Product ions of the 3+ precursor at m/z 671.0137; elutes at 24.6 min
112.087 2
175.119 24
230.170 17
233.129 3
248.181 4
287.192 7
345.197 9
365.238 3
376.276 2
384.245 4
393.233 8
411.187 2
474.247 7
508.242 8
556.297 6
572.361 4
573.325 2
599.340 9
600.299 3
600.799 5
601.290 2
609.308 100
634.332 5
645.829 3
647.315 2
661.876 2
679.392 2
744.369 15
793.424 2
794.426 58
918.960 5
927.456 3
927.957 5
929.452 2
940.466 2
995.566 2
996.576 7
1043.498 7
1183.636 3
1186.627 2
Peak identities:
y1	175.12
y5	647.32
y6	744.37
y10++	609.31
b1	287.19
b2	384.25
b5	679.39
b6	794.43
b10++	634.33
b15++	918.96
y8-NH3	940.47
y10-H2O++	600.30
y10-NH3++	600.80
internal PPTD	411.19
internal PYGR	474.25
internal PPPTD	508.24
Imm-R-NH3	112.09
intact tag	230.17
Top hit: (+229.16)-GPPPTDPYGRPPPYDR
Certainty: high
Elemental formula: C89[13C]4H136N23[15N]O26 | Precursor error: +1.5 ppm | Explained intensity: 75% | Cleavages seen: 7 of 15 | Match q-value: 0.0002 | Protein match: Cleavage and polyadenylation specificity factor subunit 6 (Cpsf6, A6IGS9) | Position in protein: 414-429 | Protein's organism: Rattus norvegicus | Residues whose order the peaks leave open: P3-T5, P7-R10, P12-D15

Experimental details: Sample from Rattus norvegicus. Experimental condition: material: adenohypophysis; multiplexed conditions: negative control and GnRH (gonadorelin) treated. Digestion enzyme: trypsin. MS instrument: Q Exactive HF | fragmentation: HCD.